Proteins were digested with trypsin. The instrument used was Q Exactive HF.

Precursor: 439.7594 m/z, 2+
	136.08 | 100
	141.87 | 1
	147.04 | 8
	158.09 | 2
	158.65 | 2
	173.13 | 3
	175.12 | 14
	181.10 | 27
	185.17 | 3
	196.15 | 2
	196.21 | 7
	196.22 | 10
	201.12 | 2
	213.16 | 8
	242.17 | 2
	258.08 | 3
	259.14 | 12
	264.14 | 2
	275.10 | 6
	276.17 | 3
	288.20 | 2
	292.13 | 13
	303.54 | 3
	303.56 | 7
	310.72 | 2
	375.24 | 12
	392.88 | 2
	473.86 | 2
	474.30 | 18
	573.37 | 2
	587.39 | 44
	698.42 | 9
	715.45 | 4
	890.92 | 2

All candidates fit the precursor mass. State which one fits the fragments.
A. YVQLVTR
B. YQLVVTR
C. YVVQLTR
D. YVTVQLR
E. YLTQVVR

Selected: B, YQLVVTR.

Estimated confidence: almost certain
Explained peaks:
| m/z | ion |
|---|---|
| 136.08 | Imm-Y |
| 158.09 | y1-NH3 |
| 173.13 | int. VT-CO |
| 175.12 | y1 |
| 185.17 | int. LV-CO |
| 201.12 | int. VT |
| 213.16 | int. LV |
| 259.14 | y2-NH3 |
| 264.14 | a2 |
| 275.10 | b2-NH3 |
| 276.17 | y2 |
| 292.13 | b2 |
| 375.24 | y3 |
| 474.30 | y4 |
| 587.39 | y5 |
| 698.42 | y6-NH3 |
| 715.45 | y6 |